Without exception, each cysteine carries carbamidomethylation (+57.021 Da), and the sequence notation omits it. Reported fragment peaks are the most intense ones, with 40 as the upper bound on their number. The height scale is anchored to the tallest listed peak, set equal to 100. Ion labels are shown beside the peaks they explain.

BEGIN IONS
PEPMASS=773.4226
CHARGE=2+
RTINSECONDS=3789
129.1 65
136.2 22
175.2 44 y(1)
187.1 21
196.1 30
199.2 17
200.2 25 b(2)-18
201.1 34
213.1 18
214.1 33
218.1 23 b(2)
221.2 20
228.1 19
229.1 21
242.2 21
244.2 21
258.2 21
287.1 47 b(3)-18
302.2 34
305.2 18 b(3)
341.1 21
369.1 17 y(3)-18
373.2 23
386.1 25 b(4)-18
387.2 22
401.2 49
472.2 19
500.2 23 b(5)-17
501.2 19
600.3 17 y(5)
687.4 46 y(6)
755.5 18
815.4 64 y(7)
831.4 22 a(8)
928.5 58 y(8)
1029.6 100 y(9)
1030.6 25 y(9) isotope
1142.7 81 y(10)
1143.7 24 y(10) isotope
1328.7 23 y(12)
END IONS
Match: GCSVLTLQSVNVLR 0.99
Mods: only the fixed ones; Theoretical neutral mass: 1544.8345 Da; Precursor mass error: -2.5 ppm; Explained intensity: 55%; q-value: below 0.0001; Protein's organism: Homo sapiens; Precursor neutral mass: 1544.831 Da

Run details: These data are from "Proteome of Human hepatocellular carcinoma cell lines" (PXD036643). Sample: Homo sapiens. Sample details: run type: fraction series; strain: HCCLM3; material: cultured cells; health: hepatocellular carcinoma; medium: DMEM with 10% fetal bovine serum; extract: whole-cell lysate tryptic peptides, high-pH reversed-phase fractionated; fraction: 1. Proteins were proteolysed with trypsin. MS2 spectra: HCD, acquired on Q Exactive HF. MS2 resolution: low (0.5 m/z tolerance).